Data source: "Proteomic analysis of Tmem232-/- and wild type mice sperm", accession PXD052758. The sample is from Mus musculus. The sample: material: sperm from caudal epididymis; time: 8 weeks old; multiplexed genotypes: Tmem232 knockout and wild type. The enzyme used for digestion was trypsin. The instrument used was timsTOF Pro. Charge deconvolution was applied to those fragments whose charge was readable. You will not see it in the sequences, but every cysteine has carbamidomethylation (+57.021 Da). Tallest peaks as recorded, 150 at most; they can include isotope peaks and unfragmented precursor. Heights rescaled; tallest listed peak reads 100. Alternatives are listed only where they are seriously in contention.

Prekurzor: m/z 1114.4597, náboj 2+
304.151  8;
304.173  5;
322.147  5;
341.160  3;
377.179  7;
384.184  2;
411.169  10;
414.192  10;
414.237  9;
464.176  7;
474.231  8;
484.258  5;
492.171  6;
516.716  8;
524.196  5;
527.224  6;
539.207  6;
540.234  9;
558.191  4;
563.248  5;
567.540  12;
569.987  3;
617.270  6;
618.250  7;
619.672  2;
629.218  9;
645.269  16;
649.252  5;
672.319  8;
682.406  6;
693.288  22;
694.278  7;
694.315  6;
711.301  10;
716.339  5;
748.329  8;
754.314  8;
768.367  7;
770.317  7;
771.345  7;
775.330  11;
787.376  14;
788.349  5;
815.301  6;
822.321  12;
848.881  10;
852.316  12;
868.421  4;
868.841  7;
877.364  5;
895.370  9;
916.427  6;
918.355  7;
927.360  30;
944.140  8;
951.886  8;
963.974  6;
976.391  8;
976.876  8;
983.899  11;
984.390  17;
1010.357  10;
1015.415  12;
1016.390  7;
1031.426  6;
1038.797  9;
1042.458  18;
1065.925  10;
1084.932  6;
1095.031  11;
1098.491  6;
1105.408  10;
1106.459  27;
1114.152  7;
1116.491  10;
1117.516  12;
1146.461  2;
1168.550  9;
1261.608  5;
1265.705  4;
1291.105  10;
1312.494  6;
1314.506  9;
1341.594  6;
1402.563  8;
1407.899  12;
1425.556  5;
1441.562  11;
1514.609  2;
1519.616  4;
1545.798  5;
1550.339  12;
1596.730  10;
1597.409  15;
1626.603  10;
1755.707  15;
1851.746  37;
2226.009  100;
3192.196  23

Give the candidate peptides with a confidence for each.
{"VYNPQNAEDDM(ox)IEMEEER": "99%"}

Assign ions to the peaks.
b3 (377.179); b4 (474.231); y5 (693.288); b6 (716.339); b7 (787.376); y6 (822.321); y14-H2O 2+ (868.841); b8 (916.427); b9 (1031.426); b10 (1146.461); y10 (1312.494); y11 (1441.562); y13 (1626.603); y15 (1851.746)

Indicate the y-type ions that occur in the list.
y5, y6, y10, y11, y13 and y15.

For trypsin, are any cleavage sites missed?
None present.